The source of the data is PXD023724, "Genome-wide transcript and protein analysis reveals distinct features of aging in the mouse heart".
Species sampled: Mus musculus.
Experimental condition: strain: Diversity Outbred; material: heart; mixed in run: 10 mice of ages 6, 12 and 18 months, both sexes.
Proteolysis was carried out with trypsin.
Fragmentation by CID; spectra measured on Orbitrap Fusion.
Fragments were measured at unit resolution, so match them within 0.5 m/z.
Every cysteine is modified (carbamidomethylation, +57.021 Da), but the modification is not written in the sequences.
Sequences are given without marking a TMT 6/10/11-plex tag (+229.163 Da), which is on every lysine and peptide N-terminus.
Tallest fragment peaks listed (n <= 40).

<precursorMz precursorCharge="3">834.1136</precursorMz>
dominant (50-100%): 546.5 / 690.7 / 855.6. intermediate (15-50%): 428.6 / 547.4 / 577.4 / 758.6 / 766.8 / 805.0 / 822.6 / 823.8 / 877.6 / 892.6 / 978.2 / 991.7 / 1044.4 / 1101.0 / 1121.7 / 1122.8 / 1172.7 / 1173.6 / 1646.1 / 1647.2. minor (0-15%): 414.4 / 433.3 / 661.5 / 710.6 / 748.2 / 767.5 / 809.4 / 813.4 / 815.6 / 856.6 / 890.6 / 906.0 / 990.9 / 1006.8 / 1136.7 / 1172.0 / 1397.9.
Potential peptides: unidentified
Observed mass: 2499.319 Da